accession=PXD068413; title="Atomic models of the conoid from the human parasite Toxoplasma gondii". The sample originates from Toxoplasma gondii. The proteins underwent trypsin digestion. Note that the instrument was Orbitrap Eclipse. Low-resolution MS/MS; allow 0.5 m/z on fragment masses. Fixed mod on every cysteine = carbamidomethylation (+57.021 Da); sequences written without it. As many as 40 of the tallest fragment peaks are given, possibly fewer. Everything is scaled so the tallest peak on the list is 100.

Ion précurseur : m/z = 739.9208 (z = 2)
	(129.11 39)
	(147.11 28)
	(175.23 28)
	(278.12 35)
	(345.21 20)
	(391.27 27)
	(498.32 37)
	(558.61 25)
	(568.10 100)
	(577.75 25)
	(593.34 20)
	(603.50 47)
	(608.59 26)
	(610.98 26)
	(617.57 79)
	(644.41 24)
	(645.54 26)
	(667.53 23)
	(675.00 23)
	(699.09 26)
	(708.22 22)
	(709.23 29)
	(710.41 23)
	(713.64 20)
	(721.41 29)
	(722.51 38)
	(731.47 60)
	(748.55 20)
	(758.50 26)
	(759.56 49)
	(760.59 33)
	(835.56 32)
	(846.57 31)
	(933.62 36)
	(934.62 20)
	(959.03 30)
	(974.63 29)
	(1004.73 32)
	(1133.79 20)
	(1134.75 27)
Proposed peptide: RLIDLHSPSDVVK
Match probability: 0.99
Modifications: none
Molecular formula: C65H111N19O20
Intensity explained: 38%
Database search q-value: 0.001
From protein: Ribosomal protein RPS20 (RPS20, A0A125YYM8)
Protein positions: 201-213
Order not fixed by the main ion series: R1-D4, L5-H6, P8-D10
Annotation:
b10++: 568.10
b11++: 617.57
y7: 731.47
a1: 129.11
b4: 498.32
b7: 835.56
y1: 147.11
b10: 1134.75
y6: 644.41
y3: 345.21
b6: 748.55
b5-H2O: 593.34